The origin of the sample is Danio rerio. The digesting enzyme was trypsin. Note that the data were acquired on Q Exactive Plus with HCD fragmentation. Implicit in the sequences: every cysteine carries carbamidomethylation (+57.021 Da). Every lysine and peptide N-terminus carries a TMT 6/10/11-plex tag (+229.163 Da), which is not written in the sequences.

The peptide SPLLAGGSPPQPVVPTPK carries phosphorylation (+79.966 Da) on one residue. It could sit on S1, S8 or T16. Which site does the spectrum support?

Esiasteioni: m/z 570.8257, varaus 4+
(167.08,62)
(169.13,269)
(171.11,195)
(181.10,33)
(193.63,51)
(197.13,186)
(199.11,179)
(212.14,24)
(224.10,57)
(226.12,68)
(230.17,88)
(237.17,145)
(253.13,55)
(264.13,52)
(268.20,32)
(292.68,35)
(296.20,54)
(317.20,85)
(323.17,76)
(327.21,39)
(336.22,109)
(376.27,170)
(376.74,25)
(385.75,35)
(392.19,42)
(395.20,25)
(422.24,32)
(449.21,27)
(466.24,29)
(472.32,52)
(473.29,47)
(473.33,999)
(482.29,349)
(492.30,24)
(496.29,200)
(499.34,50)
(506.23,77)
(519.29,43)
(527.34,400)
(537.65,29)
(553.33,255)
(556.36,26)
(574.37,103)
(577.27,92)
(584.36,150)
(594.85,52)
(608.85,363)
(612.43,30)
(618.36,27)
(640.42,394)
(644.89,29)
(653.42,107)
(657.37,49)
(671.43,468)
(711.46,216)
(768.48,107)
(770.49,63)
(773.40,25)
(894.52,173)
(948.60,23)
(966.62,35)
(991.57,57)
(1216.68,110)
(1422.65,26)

S8 bears the modification, and the peptide is SPLLAGGS[+79.9663]PPQPVVPTPK. A modification at S8 accounts for b3 at 527.34, b4 at 640.42 and b5 at 711.46, whereas one at S1 does not. The ions y4++ at 336.22, y3 at 574.37 and y4 at 671.43 fit S8 and not T16.

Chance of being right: 0.99
Annotation: y1 +K 376.27, y2 +P 473.33, y2++ 237.17, y3 +T 574.37, y4 +P 671.43, y4++ 336.22, y5 +V 770.49, y5++ 385.75, y7 +PV 966.62, y10++ +PPQ 644.89, b1 +S 317.20, b3 +PL 527.34, b4 +L 640.42, b5 +A 711.46, b6 +G 768.48, y3-H2O 556.36, y4-H2O 653.42, y4-H2O++ 327.21, y5-H2O++ 376.74, y7-H2O 948.60, b8-H3PO4 894.52, b9-H3PO4 991.57, b11-H3PO4 1216.68, a3 499.34, a4 612.43, internal PV-CO 169.13, internal PT-CO 171.11, internal PT-H2O 181.10, internal PV 197.13, internal PT 199.11, internal PQ 226.12, internal PVV 296.20, internal PPQ 323.17, internal PQPV 422.24, internal PPQPV 519.29, internal PPQPVV 618.36, whole tag 230.17